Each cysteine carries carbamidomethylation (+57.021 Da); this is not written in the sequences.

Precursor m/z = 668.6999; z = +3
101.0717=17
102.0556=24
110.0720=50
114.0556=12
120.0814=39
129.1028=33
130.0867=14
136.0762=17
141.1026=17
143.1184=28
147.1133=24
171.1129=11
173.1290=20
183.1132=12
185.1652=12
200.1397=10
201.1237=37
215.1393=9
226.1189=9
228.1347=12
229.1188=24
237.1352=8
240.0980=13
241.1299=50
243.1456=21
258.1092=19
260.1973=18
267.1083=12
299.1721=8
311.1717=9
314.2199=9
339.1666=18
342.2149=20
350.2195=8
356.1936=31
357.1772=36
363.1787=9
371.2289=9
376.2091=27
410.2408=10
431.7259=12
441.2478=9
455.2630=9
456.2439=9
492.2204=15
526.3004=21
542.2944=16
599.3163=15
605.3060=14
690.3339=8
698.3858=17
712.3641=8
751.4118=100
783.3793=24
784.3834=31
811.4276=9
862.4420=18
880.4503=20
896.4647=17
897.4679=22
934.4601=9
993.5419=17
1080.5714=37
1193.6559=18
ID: (+42.01)-AK(+114.04)VEQVLSLEPQHELK [99%]
Mods: acetylation on the N-terminus and a diglycine remnant of ubiquitin on K2
Molecular formula: C88H146N24O29
Calculated mass: 2003.0688 Da
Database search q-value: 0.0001
Source protein: Vesicle-associated membrane protein-associated protein B/C (VAPB, O95292)
Species: Homo sapiens
Stretches of unproven order: E4-Q5, P11-Q12, H13-E14
Peak labels: 101.0717 imm Q, 102.0556 imm E, 110.0720 imm H, 114.0556 b1, 129.1028 y1-H2O, 130.0867 y1-NH3, 147.1133 y1, 228.1347 b3++, 260.1973 y2, 339.1666 b2-NH3, 356.1936 b2, 357.1772 internal-VEQ, 363.1787 internal-PQH, 371.2289 y3-H2O, 376.2091 y6++, 431.7259 y7-H2O++, 455.2630 b3, 456.2439 internal-VEQV, 492.2204 internal-EPQH, 526.3004 y4, 599.3163 internal-K(+114.04)VEQ, 605.3060 internal-PQHEL, 712.3641 b5, 751.4118 y6, 811.4276 b6, 862.4420 y7-H2O, 880.4503 y7, 993.5419 y8, 1080.5714 y9, 1193.6559 y10

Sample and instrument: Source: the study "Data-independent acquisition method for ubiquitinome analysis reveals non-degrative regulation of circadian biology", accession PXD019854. The sample was sourced from Homo sapiens. The sample: strain: U2OS; material: cells; treatment: MG132 (proteasome inhibitor); dose: 10 µM; time: 4 h; medium: DMEM with 10% fetal bovine serum; extract: diGly (K-ε-GG) antibody enrichment; fraction: pool P1. Proteins were cut into peptides with trypsin. The instrument in this experiment was Q Exactive; ions were fragmented by HCD.